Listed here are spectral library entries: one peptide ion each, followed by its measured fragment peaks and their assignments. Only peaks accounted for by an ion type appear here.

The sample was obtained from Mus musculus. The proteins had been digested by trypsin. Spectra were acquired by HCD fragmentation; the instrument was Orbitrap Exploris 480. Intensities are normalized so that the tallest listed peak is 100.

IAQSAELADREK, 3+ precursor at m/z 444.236
147.113 43 y(1)
157.134 50 a(2)
159.076 20 internal SA
185.128 32 b(2)
200.104 39 internal AQ
287.135 24 internal AQS
422.221 23 y(7)-NH3²⁺
432.257 24 y(3)
509.760 30 y(9)²⁺
547.286 28 y(4)
564.787 39 y(10)-H2O²⁺
565.284 63 y(10)-NH3²⁺
600.309 38 b(6)
609.315 51 y(11)²⁺
618.322 100 y(5)
713.393 18 b(7)
731.403 73 y(6)
860.457 43 y(7)
931.490 50 y(8)
1018.513 100 y(9)
Chance of being right: 99%

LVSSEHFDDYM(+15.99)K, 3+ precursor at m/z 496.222
185.165 100 a(2)
213.161 17 b(2)
230.151 11 y(2)-CH4SO
285.135 9 internal HF
294.149 15 y(2)
414.176 9 internal EHF
457.212 16 y(3)
486.207 12 y(7)²⁺
508.243 11 y(4)-CH4SO
515.190 13 internal HFDD
588.245 12 b(10)-H2O²⁺
594.235 9 y(9)²⁺
597.257 12 b(10)²⁺
605.751 39 y(10)-CH4SO²⁺
637.751 35 y(10)²⁺
687.284 17 y(11)²⁺
834.327 19 y(6)
971.393 12 y(7)
Chance of being right: 99%

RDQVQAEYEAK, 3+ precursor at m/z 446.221
147.113 20 y(1)
218.150 32 y(2)
372.203 20 a(3)
400.195 100 b(3)
499.261 47 b(4)
510.259 31 y(4)
710.336 44 y(6)
Chance of being right: 99%